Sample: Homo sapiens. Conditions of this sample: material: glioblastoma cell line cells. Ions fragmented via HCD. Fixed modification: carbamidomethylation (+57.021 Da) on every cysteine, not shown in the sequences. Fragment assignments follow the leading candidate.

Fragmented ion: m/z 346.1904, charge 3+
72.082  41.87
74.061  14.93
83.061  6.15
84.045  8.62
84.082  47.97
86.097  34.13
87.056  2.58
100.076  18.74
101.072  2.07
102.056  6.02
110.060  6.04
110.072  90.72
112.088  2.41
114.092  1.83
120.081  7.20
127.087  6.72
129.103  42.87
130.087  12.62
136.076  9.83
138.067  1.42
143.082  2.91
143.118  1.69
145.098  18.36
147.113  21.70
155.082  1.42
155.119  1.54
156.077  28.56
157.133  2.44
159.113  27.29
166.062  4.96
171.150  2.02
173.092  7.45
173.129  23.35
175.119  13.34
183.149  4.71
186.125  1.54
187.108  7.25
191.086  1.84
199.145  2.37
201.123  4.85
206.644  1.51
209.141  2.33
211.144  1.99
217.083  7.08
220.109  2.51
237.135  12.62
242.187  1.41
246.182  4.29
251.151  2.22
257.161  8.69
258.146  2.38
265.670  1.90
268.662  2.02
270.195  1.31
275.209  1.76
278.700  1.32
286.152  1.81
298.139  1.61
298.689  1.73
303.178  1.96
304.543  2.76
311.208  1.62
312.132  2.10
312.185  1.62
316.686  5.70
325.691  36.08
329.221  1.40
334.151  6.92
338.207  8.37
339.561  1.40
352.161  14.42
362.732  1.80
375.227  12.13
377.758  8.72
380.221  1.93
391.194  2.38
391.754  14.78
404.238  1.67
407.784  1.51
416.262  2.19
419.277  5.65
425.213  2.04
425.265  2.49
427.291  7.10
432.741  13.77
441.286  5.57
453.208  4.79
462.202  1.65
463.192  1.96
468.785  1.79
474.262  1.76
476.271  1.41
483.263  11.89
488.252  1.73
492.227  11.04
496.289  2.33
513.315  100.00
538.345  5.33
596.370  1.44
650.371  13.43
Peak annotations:
m/z 175.119: y1
m/z 303.178: y2
m/z 416.262: y3
m/z 513.315: y4
m/z 257.161: y4^2
m/z 650.371: y5
m/z 325.691: y5^2
m/z 375.227: y6^2
m/z 432.741: y7^2
m/z 483.263: y8^2
m/z 173.092: b2
m/z 286.152: y2-17
m/z 496.289: y4-17
m/z 474.262: y8-18^2
m/z 155.082: b2-18
m/z 145.098: a2
m/z 183.149: internal PL-28
m/z 209.141: internal VH-28
m/z 211.144: internal PL
m/z 217.083: internal TD
m/z 237.135: internal VH
m/z 352.161: internal DVH
m/z 453.208: internal TDVH
m/z 72.082: immonium V
m/z 74.061: immonium T
m/z 84.045: immonium Q-17
m/z 86.097: immonium L/I
m/z 101.072: immonium Q
m/z 110.072: immonium H
m/z 112.088: immonium R-17
Candidate: ATDVHPLQR
Match confidence: 99%
Molecular formula: C44H73N15O14
Precursor error: +3.1 ppm
Protein match: Helicase SRCAP (SRCAP, Q6ZRS2)
Residues: 932-940
Organism: Homo sapiens
Neutral mass: 1035.549 Da